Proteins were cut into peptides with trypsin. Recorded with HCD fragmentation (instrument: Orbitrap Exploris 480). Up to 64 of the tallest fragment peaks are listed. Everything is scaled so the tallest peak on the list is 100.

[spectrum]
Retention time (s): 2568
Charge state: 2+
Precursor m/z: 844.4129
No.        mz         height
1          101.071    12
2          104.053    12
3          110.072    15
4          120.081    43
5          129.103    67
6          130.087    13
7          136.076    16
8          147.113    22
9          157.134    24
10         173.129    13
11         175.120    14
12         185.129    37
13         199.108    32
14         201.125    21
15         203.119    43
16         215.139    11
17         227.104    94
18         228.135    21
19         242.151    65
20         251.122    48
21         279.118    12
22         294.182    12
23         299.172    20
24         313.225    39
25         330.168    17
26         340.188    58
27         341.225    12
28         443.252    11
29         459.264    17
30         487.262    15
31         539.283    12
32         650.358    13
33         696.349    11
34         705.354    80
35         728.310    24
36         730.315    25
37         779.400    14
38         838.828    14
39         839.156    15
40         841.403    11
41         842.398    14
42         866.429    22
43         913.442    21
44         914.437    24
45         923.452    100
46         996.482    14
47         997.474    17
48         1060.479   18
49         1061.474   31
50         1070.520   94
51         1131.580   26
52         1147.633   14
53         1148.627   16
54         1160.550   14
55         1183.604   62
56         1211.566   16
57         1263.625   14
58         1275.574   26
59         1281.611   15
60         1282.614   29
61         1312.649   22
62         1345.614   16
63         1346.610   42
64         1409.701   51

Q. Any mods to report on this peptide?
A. No modifications to list.

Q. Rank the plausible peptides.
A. FMPELFGSEFDQIK (firm, 99%)

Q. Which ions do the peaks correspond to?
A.
y8 923.452
y9 1070.520
y12^2 705.354
y1-18 129.103
y10 1183.604
int(PEL) 340.188
y12 1409.701
a2 251.122
immonium F 120.081
y1 147.113
y7 866.429
y11 1312.649
y6 779.400
y5 650.358
y1-17 130.087
immonium Q 101.071
immonium M 104.053
b2 279.118
y12-18^2 696.349

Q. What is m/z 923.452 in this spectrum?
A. Ion: y8. m/z: 923.452. Corresponds to the last 8 residues (GSEFDQIK), charge 1+.

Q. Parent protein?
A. HMGL-like domain protein (DVU_0398, Q72F17, Nitratidesulfovibrio vulgaris), residues 445 to 458.

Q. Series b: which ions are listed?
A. b2.

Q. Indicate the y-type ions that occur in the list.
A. y1, y5, y6, y7, y8, y9, y10, y11 and y12.